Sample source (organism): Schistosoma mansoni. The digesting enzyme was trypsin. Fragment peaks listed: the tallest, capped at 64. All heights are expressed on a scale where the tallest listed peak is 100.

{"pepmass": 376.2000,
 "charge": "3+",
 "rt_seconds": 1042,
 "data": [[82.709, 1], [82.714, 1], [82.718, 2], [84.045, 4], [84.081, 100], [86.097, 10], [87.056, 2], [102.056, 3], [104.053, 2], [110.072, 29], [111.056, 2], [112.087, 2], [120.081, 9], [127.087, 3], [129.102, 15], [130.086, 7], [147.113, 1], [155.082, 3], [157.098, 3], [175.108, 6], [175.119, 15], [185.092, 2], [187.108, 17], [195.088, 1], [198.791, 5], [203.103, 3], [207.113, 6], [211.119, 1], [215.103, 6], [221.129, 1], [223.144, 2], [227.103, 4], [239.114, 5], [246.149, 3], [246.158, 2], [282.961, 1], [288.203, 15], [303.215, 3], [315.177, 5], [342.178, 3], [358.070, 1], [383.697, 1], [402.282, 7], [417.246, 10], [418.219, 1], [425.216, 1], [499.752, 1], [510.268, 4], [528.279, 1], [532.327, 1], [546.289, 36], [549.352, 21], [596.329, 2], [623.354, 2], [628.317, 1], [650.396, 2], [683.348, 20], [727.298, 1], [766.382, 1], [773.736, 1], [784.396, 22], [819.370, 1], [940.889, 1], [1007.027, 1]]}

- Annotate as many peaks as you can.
  y1 +R (175.119) | y2 +L (288.203) | y3 +E (417.246) | y4 +E (546.289) | y5 +H (683.348) | y5^2 (342.178) | y6 +T (784.396) | y8^2 +DV (499.752) | y4-18 (528.279) | y6-18 (766.382) | y6-18^2 (383.697) | b2-17 (227.103) | E-18 immonium (84.045) | K-17 immonium (84.081) | L/I immonium (86.097) | E immonium (102.056) | H immonium (110.072) | R-17 immonium (112.087)

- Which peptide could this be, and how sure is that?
  KDVTHEELR
Chance of being right: 99%

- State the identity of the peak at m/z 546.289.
  The identity of the m/z 546.289 peak is y4: the last 4 residues (EELR), charge 1+.

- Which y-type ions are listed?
  y1, y2, y3, y4, y5, y6 and y8.

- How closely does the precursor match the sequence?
  The calculated value is m/z 376.1999, and the resulting error is +0.3 ppm.